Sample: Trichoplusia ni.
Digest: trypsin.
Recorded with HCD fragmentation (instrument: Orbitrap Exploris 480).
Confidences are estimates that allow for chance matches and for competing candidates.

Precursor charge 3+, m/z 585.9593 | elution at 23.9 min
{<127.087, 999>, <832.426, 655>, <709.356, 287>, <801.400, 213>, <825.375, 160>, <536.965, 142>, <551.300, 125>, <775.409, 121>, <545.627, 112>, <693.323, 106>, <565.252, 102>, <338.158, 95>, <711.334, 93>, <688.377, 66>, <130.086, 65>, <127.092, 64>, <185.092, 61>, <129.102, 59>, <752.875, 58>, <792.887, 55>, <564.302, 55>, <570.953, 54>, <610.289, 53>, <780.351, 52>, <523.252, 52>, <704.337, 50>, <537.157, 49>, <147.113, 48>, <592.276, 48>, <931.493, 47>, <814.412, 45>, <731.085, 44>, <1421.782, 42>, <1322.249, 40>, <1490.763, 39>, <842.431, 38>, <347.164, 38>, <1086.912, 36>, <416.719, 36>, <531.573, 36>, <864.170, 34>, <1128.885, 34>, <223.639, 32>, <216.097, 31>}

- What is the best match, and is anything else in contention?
  (cam)-PPSPSSTNVGSGGRSPSK (90%)

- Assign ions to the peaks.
  127.087 → a_1
832.426 → y_9
709.356 → y_15(2+)
801.400 → y_17(2+)
825.375 → b_8
775.409 → y_8
693.323 → b_7-H2O
711.334 → b_7
688.377 → y_7
130.086 → y_1-NH3
185.092 → internal PS
129.102 → y_1-H2O
752.875 → y_16(2+)
792.887 → y_17-NH3(2+)
610.289 → b_6
523.252 → b_5
704.337 → b_15-H2O(2+)
147.113 → y_1
592.276 → b_6-H2O
931.493 → y_10
814.412 → y_9-H2O
416.719 → y_9(2+)
216.097 → internal TN